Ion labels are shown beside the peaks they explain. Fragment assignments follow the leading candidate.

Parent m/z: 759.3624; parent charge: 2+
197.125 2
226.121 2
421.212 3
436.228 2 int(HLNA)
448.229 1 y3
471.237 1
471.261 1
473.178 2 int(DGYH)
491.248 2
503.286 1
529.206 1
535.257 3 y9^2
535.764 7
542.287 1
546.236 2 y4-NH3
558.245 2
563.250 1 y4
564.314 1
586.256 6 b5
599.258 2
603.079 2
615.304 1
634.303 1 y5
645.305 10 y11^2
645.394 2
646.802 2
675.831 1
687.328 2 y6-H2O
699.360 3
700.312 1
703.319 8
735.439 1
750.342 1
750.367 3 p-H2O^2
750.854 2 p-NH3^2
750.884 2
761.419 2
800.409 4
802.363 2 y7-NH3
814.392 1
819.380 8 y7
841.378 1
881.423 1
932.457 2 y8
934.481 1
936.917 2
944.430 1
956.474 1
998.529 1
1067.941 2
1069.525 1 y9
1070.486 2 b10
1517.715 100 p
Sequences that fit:
#1 LDGYHLNAADLC(cam)R, 99%
Mass error: +0.6 ppm | Cleavages seen: 7 of 12 | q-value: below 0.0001 | Neutral mass: 1516.710 Da | Order not shown by the fragments: L1-D2, G3-Y4, N7-A8, L11-R13

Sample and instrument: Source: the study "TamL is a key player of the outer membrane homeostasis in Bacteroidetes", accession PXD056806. Species of origin: Flavobacterium johnsoniae. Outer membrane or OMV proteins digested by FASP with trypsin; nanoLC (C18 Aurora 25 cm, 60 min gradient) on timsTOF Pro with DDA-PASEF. Conditions of this sample: medium: CYE medium. Protein digestion was performed with trypsin. Instrument of acquisition: timsTOF Pro.